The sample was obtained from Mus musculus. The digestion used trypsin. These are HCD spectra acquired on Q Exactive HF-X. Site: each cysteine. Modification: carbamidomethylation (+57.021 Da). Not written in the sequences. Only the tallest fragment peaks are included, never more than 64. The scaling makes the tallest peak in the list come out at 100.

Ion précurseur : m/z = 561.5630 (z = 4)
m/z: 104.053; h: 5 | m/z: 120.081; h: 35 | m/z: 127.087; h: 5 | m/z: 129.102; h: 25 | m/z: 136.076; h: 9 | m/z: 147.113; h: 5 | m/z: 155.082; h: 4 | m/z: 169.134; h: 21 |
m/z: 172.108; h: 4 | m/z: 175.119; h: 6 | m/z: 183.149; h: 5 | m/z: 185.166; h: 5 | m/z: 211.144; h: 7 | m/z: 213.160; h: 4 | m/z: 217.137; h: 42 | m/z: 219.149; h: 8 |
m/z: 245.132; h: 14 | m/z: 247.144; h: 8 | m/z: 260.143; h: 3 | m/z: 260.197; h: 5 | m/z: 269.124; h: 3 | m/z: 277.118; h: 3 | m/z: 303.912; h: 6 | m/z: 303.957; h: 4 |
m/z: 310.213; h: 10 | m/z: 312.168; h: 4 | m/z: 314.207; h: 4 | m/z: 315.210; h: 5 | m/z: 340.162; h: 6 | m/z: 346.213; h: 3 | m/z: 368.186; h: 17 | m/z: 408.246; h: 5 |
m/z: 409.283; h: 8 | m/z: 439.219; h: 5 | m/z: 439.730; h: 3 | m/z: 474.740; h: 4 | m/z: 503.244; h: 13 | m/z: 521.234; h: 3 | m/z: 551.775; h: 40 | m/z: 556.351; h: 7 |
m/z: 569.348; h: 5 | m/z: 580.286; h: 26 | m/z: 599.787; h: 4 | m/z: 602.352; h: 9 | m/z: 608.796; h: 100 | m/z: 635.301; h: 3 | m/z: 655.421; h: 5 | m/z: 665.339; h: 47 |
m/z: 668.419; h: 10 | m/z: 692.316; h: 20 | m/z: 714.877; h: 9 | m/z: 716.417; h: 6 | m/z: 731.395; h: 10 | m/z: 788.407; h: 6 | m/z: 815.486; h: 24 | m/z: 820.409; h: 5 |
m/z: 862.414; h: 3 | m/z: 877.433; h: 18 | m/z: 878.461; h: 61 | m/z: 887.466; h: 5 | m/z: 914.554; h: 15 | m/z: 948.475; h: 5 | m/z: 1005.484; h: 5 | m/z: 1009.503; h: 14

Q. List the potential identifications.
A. MKPLVVFVLGGPGAGKGTQCAR [90%]

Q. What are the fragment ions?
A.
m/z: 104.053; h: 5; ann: immonium M | m/z: 120.081; h: 35; ann: immonium F | m/z: 127.087; h: 5; ann: int GP-CO | m/z: 129.102; h: 25; ann: ? | m/z: 136.076; h: 9; ann: ? | m/z: 147.113; h: 5; ann: ? | m/z: 155.082; h: 4; ann: int GP | m/z: 169.134; h: 21; ann: ? |
m/z: 172.108; h: 4; ann: ? | m/z: 175.119; h: 6; ann: y1 | m/z: 183.149; h: 5; ann: int PL-CO | m/z: 185.166; h: 5; ann: int LV-CO | m/z: 211.144; h: 7; ann: int PL | m/z: 213.160; h: 4; ann: int LV | m/z: 217.137; h: 42; ann: ? | m/z: 219.149; h: 8; ann: int VF-CO |
m/z: 245.132; h: 14; ann: ? | m/z: 247.144; h: 8; ann: int VF | m/z: 260.143; h: 3; ann: b2 | m/z: 260.197; h: 5; ann: ? | m/z: 269.124; h: 3; ann: int GGPG | m/z: 277.118; h: 3; ann: ? | m/z: 303.912; h: 6; ann: ? | m/z: 303.957; h: 4; ann: ? |
m/z: 310.213; h: 10; ann: int PLV | m/z: 312.168; h: 4; ann: ? | m/z: 314.207; h: 4; ann: ? | m/z: 315.210; h: 5; ann: ? | m/z: 340.162; h: 6; ann: ? | m/z: 346.213; h: 3; ann: int VVF | m/z: 368.186; h: 17; ann: y11(3+) | m/z: 408.246; h: 5; ann: b7(2+) |
m/z: 409.283; h: 8; ann: int PLVV | m/z: 439.219; h: 5; ann: y8(2+) | m/z: 439.730; h: 3; ann: ? | m/z: 474.740; h: 4; ann: y9(2+) | m/z: 503.244; h: 13; ann: y10(2+) | m/z: 521.234; h: 3; ann: ? | m/z: 551.775; h: 40; ann: y11(2+) | m/z: 556.351; h: 7; ann: int PLVVF |
m/z: 569.348; h: 5; ann: b5 | m/z: 580.286; h: 26; ann: y12(2+) | m/z: 599.787; h: 4; ann: y13-H2O(2+) | m/z: 602.352; h: 9; ann: ? | m/z: 608.796; h: 100; ann: y13(2+) | m/z: 635.301; h: 3; ann: ? | m/z: 655.421; h: 5; ann: int PLVVFV | m/z: 665.339; h: 47; ann: y14(2+) |
m/z: 668.419; h: 10; ann: b6 | m/z: 692.316; h: 20; ann: y6 | m/z: 714.877; h: 9; ann: y15(2+) | m/z: 716.417; h: 6; ann: ? | m/z: 731.395; h: 10; ann: ? | m/z: 788.407; h: 6; ann: y16(2+) | m/z: 815.486; h: 24; ann: b7 | m/z: 820.409; h: 5; ann: y7 |
m/z: 862.414; h: 3; ann: ? | m/z: 877.433; h: 18; ann: y8 | m/z: 878.461; h: 61; ann: ? | m/z: 887.466; h: 5; ann: ? | m/z: 914.554; h: 15; ann: b8 | m/z: 948.475; h: 5; ann: y9 | m/z: 1005.484; h: 5; ann: y10 | m/z: 1009.503; h: 14; ann: ?
Likely co-fragmented peptide: IMFEVQDLK (2+, m/z 561.80): y1 147.113, b2 245.132, y2 260.197, y5 602.352, y6 731.395, y7 878.461, y8 1009.503